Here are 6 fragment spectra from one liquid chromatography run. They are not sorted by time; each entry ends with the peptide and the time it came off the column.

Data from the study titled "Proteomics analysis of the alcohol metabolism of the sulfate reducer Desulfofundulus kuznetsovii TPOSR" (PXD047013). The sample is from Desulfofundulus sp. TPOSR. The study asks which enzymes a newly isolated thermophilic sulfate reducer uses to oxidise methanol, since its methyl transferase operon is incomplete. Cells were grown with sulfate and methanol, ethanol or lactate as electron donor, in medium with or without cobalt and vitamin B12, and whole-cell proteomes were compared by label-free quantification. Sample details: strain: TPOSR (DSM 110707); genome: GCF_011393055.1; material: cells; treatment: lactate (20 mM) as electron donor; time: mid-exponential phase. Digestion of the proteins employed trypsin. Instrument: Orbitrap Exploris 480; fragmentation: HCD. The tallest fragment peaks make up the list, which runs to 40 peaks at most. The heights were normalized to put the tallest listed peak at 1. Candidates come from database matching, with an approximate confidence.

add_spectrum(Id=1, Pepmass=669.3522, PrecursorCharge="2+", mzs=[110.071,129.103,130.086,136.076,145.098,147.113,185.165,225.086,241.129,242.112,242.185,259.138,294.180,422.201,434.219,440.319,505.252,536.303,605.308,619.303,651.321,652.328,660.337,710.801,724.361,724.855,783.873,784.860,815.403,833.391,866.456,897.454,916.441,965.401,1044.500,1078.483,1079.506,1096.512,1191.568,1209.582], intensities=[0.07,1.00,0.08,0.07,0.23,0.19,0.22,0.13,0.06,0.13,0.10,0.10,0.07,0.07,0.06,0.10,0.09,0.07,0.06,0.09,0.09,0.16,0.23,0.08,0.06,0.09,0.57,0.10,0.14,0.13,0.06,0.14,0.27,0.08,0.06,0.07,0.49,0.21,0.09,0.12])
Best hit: KLDDSKDELFK - 99%
Matched peaks: {"y1-H2O": 129.10, "y1-NH3": 130.09, "y1": 147.11, "b2": 242.19, "y2": 294.18, "y4": 536.30, "y10^2+": 605.31, "y5": 651.32, "precursor-H2O^2+": 660.34, "y7": 866.46, "b9": 1044.50, "y9-H2O": 1078.48, "y9-NH3": 1079.51, "y9": 1096.51, "b10": 1191.57, "y10": 1209.58}
RT: 16.0 min

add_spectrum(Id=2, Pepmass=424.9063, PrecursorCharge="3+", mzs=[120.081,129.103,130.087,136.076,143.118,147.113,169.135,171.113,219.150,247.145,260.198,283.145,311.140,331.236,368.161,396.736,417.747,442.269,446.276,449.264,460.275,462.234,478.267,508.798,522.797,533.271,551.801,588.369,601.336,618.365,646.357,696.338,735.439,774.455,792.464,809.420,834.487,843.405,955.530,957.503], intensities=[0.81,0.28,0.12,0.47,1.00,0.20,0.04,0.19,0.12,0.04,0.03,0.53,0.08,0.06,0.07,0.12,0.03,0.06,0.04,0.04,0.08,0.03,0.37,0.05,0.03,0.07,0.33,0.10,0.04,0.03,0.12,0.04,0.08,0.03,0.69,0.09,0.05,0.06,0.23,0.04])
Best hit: AVFYGFKEALK - 99%
Matched peaks: {"imm(F)": 120.08, "y1-H2O": 129.10, "y1-NH3": 130.09, "imm(Y)": 136.08, "a2": 143.12, "y1": 147.11, "b2": 171.11, "internal VF-CO": 219.15, "internal VF": 247.15, "y2": 260.20, "internal FY-CO": 283.15, "internal FY": 311.14, "y3": 331.24, "internal FYG": 368.16, "y7^2+": 396.74, "y4-H2O": 442.27, "y4": 460.28, "internal GFKE": 462.23, "y8^2+": 478.27, "y9^2+": 551.80, "y5": 588.37, "y10^2+": 601.34, "y6": 735.44, "y7-H2O": 774.46, "y7": 792.46, "y8": 955.53}
RT: 26.6 min

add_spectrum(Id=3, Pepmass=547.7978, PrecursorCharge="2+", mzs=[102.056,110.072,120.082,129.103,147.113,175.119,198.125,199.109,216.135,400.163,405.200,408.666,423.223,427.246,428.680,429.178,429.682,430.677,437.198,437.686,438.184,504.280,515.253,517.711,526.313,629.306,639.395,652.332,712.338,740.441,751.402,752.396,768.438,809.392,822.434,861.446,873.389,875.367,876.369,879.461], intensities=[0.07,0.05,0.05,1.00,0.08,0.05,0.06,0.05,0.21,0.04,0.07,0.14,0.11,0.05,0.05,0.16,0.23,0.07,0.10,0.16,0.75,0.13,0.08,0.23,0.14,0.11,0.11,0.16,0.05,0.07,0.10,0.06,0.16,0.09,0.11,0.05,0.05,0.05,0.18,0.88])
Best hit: SKGAVTQFEK - 99%
Matched peaks: {"imm(E)": 102.06, "imm(F)": 120.08, "y1-H2O": 129.10, "y1": 147.11, "b2-H2O": 198.13, "b2-NH3": 199.11, "b2": 216.14, "y3": 423.22, "y9^2+": 504.28, "y5": 652.33, "y6": 751.40, "y7": 822.43, "y8-H2O": 861.45, "y8": 879.46}
Likely interfering peptide: GRNVVLEPM[+15.9949]TSHER, 3+, precursor 547.61. Ions: y1 175.12, b4 427.25, b5 526.31, y5 629.31, b6 639.40, b7 768.44, y7 873.39
RT: 10.7 min

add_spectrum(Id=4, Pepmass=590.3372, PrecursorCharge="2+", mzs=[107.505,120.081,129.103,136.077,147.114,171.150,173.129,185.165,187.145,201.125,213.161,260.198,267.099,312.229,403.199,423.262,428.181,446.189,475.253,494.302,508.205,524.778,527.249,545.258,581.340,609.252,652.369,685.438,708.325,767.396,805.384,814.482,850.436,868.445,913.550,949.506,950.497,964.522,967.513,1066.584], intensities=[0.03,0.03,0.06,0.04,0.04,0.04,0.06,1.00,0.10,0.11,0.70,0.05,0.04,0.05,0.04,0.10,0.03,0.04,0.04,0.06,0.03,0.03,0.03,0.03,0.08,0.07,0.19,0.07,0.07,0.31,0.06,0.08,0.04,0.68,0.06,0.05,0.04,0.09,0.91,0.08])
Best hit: LVVTDASAYLK - 99%
Matched peaks: {"y1-H2O": 129.10, "imm(Y)": 136.08, "y1": 147.11, "internal VT-CO": 173.13, "a2": 185.17, "internal VT": 201.13, "b2": 213.16, "y2": 260.20, "b3": 312.23, "y3": 423.26, "y9-H2O^2+": 475.25, "y4": 494.30, "y6": 652.37, "y7": 767.40, "y8-H2O": 850.44, "y8": 868.45, "y9-H2O": 949.51, "y9": 967.51, "y10": 1066.58}
RT: 28.2 min

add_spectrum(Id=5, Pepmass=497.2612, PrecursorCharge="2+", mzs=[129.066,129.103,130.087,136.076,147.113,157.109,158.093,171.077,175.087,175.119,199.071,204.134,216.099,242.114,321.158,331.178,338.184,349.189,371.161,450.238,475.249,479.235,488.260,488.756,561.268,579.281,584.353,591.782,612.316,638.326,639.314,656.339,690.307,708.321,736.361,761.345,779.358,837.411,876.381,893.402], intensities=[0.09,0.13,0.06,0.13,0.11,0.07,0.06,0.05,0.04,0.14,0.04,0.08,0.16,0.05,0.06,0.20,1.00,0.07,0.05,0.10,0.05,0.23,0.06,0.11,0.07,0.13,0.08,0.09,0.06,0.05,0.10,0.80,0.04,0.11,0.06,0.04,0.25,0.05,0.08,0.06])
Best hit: RTPVSDYR - 99%
Matched peaks: {"imm(Y)": 136.08, "y1-H2O": 157.11, "y1-NH3": 158.09, "y1": 175.12, "y2-NH3": 321.16, "y2": 338.18, "precursor-H2O^2+": 488.26, "b6-H2O": 638.33, "y5": 639.31, "b6": 656.34, "y6": 736.36, "y7": 837.41}
RT: 9.4 min

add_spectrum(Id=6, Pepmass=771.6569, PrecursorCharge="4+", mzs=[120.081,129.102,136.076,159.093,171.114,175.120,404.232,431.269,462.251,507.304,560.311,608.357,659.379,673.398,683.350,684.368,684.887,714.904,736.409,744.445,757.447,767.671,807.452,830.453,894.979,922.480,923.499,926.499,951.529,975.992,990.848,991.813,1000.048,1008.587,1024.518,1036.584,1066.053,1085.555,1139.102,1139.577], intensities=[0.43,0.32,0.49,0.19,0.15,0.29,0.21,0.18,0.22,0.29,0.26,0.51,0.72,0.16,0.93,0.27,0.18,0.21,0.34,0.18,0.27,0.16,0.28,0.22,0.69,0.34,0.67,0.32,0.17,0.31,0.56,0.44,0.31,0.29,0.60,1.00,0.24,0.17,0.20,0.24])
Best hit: LGSESRPPVIPPHLLEEFYDAQTGFKR - 99%
Matched peaks: {"imm(F)": 120.08, "imm(Y)": 136.08, "b2": 171.11, "y1": 175.12, "y7^2+": 404.23, "b9^2+": 462.25, "y4": 507.30, "y5": 608.36, "y17^3+": 683.35, "b13^2+": 684.37, "y6": 736.41, "y7": 807.45, "y8": 922.48, "b9": 923.50, "b17^2+": 926.50, "y16^2+": 975.99, "y26^3+": 990.85, "b18^2+": 1000.05, "a10": 1008.59, "y17^2+": 1024.52, "b10": 1036.58, "y9": 1085.56, "b20^2+": 1139.10}
RT: 36.8 min